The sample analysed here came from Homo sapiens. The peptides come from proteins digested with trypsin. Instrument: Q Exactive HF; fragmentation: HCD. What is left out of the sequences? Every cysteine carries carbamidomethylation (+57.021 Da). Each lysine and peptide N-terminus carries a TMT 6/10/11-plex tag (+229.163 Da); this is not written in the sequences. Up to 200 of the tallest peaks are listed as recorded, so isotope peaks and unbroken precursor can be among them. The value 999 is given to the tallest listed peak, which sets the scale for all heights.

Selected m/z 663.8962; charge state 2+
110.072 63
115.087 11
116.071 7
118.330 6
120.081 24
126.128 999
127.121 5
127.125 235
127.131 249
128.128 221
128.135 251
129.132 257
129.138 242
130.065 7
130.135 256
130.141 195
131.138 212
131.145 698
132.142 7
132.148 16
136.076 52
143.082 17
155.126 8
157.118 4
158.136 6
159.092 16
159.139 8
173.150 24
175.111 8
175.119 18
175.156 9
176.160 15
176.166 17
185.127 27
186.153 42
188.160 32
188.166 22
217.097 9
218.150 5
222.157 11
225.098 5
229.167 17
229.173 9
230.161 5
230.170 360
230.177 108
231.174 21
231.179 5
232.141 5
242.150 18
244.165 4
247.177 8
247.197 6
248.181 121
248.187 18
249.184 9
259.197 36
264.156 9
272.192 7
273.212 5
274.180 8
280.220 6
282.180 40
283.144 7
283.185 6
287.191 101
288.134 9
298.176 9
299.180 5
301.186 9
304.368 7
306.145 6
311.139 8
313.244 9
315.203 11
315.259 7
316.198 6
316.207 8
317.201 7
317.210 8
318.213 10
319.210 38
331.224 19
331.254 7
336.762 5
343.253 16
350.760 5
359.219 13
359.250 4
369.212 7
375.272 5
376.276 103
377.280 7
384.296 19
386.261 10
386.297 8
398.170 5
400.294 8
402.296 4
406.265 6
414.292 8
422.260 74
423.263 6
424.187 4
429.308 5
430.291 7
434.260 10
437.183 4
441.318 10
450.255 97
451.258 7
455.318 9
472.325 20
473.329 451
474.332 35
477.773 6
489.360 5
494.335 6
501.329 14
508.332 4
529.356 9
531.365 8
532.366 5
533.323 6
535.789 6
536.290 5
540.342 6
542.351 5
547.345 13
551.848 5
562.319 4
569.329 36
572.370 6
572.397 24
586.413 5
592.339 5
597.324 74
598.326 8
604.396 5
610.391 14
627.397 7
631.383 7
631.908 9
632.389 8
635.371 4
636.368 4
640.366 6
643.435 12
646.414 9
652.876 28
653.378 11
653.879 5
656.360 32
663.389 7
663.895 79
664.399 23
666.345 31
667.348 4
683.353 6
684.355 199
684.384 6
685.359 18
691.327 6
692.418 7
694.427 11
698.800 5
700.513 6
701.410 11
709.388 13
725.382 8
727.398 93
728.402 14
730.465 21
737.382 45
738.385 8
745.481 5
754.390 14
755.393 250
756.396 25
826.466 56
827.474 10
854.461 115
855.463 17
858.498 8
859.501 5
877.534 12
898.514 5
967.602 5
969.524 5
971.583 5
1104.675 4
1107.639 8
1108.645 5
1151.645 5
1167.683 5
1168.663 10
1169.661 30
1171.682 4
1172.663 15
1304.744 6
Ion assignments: y(1) +K 376.276, y(2) +P 473.329, y(3) +V 572.397, y(4) +A 643.435, y(5) +S 730.465, y(6) +F 877.534, b(1) +G 287.191, b(2) +Y 450.255, b(3) +F 597.324, b(4) +S 684.355, b(5) +A 755.393, b(6) +V 854.461, y(1)-NH3 359.250, y(2)-H2O 455.318, b(4)-H2O 666.345, b(5)-H2O 737.382, a(1) 259.197, a(2) 422.260, a(3) 569.329, a(4) 656.360, a(5) 727.398, a(6) 826.466, p++ 663.895, int YF-CO 283.144, int FSA-H2O 288.134, int FSA 306.145, int YF 311.139, int YFS 398.170, Imm-F 120.081, Imm-Y 136.076, intact tag 230.170, tag reporter 126.128, tag reporter 127.121, tag reporter 127.125, tag reporter 127.131, tag reporter 128.128, tag reporter 128.135, tag reporter 129.132, tag reporter 129.138, tag reporter 130.135, tag reporter 130.141, tag reporter 131.138, tag reporter 131.145, tag reporter isotope 132.142, tag reporter isotope 132.148, intact tag isotope 231.174, y(1) isotope 377.280, a(2) isotope 423.263, b(2) isotope 451.258, y(2) isotope 474.332, b(3) isotope 598.326, p++ isotope 664.399, b(4)-H2O isotope 667.348, b(4) isotope 685.359, a(5) isotope 728.402, b(5)-H2O isotope 738.385, b(5) isotope 756.396, a(6) isotope 827.474, b(6) isotope 855.463
Top hit: GYFSAVPK (firm)
PTMs: only the fixed ones | Theoretical neutral mass: 1325.7749 Da | Protein: Rab GTPase-activating protein 1 (RABGAP1, Q9Y3P9) | Species: Homo sapiens | Measured neutral mass: 1325.778 Da | Residues whose order the peaks leave open: none